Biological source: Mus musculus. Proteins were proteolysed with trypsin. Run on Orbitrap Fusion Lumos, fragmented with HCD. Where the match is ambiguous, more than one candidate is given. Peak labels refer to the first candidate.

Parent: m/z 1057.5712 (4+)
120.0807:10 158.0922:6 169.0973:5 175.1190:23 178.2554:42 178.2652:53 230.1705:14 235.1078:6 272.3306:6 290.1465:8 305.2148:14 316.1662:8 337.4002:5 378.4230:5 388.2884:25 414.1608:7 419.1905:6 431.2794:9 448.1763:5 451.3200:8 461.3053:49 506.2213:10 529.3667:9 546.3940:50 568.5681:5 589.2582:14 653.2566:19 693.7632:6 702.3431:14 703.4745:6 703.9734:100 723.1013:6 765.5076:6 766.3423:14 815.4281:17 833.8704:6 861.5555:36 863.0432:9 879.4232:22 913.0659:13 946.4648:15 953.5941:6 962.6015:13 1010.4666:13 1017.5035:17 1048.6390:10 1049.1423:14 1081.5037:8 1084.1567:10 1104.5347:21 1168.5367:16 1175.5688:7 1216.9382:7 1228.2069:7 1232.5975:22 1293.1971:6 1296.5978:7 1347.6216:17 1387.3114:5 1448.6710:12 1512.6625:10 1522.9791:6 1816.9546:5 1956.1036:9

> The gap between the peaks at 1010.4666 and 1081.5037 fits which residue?
The difference is 71.0371, which corresponds to alanine (A), residue mass 71.0371.

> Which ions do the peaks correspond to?
imm. F at 120.0807; y1-NH3 at 158.0922; int PA at 169.0973; y1 at 175.1190; int SF at 235.1078; y2 at 290.1465; whole tag at 305.2148; int PAF at 316.1662; y3 at 419.1905; b5++ at 431.2794; y4 at 506.2213; b2-NH3 at 529.3667; b2 at 546.3940; y5-CH4SO at 589.2582; y5 at 653.2566; y6-CH4SO at 702.3431; b7++ at 703.9734; y6 at 766.3423; y7-CH4SO at 815.4281; b5 at 861.5555; y7 at 879.4232; b11++ at 913.0659; y8-CH4SO at 946.4648; b12-H2O++ at 953.5941; b12++ at 962.6015; y8 at 1010.4666; y9-CH4SO at 1017.5035; b14++ at 1048.6390; b14++ 13C at 1049.1423; y9 at 1081.5037; b15++ at 1084.1567; y10-CH4SO at 1104.5347; y10 at 1168.5367; y11-CH4SO at 1175.5688; b18++ at 1228.2069; y12-CH4SO at 1232.5975; y12 at 1296.5978; y13-CH4SO at 1347.6216; y14-CH4SO at 1448.6710; y14 at 1512.6625

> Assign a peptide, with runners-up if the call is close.
LK[+304.2071]PAFIK[+304.2071]PYGTVTAANSSFLTDGASAMLIM[+15.9949]SEDR - very high

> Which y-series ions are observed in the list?
y1, y2, y3, y4, y5, y6, y7, y8, y9, y10, y12 and y14.